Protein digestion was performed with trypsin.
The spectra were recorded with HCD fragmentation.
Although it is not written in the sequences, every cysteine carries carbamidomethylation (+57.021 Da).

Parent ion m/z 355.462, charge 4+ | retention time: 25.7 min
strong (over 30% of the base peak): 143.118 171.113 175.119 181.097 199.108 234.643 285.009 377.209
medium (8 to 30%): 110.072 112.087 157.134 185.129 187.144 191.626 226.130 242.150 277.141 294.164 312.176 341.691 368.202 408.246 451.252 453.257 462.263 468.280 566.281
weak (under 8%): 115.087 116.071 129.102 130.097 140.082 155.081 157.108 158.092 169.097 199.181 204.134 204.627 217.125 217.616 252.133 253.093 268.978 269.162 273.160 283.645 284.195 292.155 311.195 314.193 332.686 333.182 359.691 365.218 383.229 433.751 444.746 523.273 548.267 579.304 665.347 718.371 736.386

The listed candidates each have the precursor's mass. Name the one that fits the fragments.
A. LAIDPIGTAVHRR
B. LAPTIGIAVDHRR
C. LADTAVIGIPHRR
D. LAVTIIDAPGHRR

Candidate B: LAPTIGIAVDHRR.

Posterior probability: 99%
Ions assigned: 110.072 immonium H | 112.087 immonium R-NH3 | 143.118 IG-CO internal | 157.108 y1-H2O | 157.134 a2 | 158.092 y1-NH3 | 169.097 AP internal | 171.113 IG internal | 175.119 y1 | 181.097 PT-H2O internal | 185.129 b2 | 199.108 PT internal | 226.130 y3-NH3^2 | 234.643 y3^2 | 242.150 GIA internal | 253.093 DH internal | 283.645 y4-NH3^2 | 284.195 IGI internal | 292.155 y4^2 | 314.193 y2-NH3 | 332.686 y5-H2O^2 | 333.182 y5-NH3^2 | 341.691 y5^2 | 365.218 b4-H2O | 368.202 y6-H2O^2 | 377.209 y6^2 | 383.229 b4 | 433.751 y7^2 | 451.252 y3-NH3 | 453.257 y8-H2O^2 | 462.263 y8^2 | 468.280 y3 | 566.281 y4-NH3 | 665.347 y5-NH3 | 736.386 y6-NH3